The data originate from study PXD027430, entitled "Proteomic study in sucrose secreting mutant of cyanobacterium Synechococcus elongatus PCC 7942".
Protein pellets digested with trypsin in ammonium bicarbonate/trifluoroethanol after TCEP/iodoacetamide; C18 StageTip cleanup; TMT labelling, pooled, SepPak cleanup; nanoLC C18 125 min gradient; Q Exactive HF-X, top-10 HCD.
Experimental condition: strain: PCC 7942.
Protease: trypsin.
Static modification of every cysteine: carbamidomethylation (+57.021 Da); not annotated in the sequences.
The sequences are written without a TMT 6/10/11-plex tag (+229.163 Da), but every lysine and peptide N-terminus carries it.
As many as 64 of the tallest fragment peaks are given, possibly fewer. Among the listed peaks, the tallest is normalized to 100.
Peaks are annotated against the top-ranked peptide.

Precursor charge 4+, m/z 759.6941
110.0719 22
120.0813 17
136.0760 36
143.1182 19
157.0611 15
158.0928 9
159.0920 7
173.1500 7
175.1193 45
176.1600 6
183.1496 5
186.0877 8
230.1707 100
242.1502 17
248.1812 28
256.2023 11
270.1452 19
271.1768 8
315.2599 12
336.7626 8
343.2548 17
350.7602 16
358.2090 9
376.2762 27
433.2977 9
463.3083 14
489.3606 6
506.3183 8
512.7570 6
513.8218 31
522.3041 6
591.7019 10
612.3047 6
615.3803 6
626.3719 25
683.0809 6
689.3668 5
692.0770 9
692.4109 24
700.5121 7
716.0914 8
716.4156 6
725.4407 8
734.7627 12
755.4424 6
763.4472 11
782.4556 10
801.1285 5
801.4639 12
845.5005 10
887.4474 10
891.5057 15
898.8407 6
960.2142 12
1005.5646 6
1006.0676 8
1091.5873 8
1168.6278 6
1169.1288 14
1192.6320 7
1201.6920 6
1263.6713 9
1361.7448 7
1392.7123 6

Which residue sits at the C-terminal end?
R (arginine).

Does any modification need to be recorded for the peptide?
Modifications to report: none.

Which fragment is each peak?
175.1193 = y1, 522.3041 = y4, 692.4109 = y6, 763.4472 = y7, 891.5057 = y9, 1091.5873 = y11, 1192.6320 = y12, 1263.6713 = y13, 1392.7123 = y14, 1005.5646 = y17^2+, 1168.6278 = y21^2+, 343.2548 = b1, 700.5121 = b2, 350.7602 = b2^2+, 513.8218 = b6^2+, 591.7019 = b10^3+, 615.3803 = b11^3+, 692.0770 = b13^3+, 734.7627 = b15^3+, 801.1285 = b18^3+, 158.0928 = y1-NH3, 271.1768 = y2-NH3, 315.2599 = a1, 755.4424 = prec-NH3^4+, 242.1502 = AGL internal, 120.0813 = imm. F, 136.0760 = imm. Y, 230.1707 = intact tag, 801.4639 = b18^3+ isotope, 1006.0676 = y17^2+ isotope, 1169.1288 = y21^2+ isotope

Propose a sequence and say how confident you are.
IKPGGDIFKEATEAGAAGLAYIR [confident, 99%]

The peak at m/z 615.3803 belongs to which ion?
The ion observed at m/z 615.3803 is b11^3+. It represents the first 11 residues (IKPGGDIFKEA), charge 3+.

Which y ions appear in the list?
y1, y4, y6, y7, y9, y11, y12, y13, y14, y17 and y21.